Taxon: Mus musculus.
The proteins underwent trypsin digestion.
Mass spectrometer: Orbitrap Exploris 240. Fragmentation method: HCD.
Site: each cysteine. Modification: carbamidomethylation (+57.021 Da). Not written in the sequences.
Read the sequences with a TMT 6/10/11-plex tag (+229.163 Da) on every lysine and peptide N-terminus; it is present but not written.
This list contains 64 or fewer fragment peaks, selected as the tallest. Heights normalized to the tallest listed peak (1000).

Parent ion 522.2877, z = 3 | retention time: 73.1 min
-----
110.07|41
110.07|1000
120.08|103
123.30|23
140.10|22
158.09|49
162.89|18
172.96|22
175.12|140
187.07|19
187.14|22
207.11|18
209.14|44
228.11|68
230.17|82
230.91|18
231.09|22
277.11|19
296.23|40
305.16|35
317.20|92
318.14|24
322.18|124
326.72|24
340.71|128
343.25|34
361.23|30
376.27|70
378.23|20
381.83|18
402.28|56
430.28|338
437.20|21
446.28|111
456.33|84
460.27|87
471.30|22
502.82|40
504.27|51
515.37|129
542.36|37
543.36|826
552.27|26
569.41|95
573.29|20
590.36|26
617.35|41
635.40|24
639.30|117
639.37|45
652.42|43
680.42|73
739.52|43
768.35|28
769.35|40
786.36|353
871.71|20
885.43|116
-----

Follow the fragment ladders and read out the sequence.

Precursor m/z 522.2877, charge 3+, neutral mass 1563.841 Da.

Reading the y ions from the C-terminus, with water plus a proton (19.018) as the start:
y1 175.12: +156.10 = R
y2 322.18: +147.06 = F
y4 552.27: +230.09 = perhaps E + T, or M + V (order unknown)
y5 639.30: +87.03 = S
y6 786.36: +147.06 = F
y7 885.43: +99.07 = V
Taking the last y ion from MH+ leaves 679.42 = a gap of unknown composition

In the b series, reading runs from the N-terminus and begins at a proton (1.007):
b1 317.20: +316.19 = S with the terminal +229.16
b2 430.28: +113.08 = L/I
b3 543.36: +113.08 = L/I
b4 680.42: +137.06 = H

So far the sequence reads SLLHVFS[gap 230.09]FR, with masses in place of the unread parts. Each L may be isoleucine.

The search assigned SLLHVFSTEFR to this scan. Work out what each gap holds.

Gap 230.09 -> TE (230.090)
Calculated mass 1563.861 Da; observed 1563.841 Da.

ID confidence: confident
Ion assignments: 110.07 (imm H) | 120.08 (imm F) | 158.09 (y(1)-17) | 175.12 (y(1)) | 230.17 (tag ion) | 231.09 (internal TE) | 277.11 (internal EF) | 305.16 (y(2)-17) | 317.20 (b(1)) | 322.18 (y(2)) | 340.71 (b(4)^2) | 402.28 (a(2)) | 430.28 (b(2)) | 515.37 (a(3)) | 543.36 (b(3)) | 552.27 (y(4)) | 639.30 (y(5)) | 652.42 (a(4)) | 680.42 (b(4)) | 768.35 (y(6)-18) | 786.36 (y(6)) | 885.43 (y(7))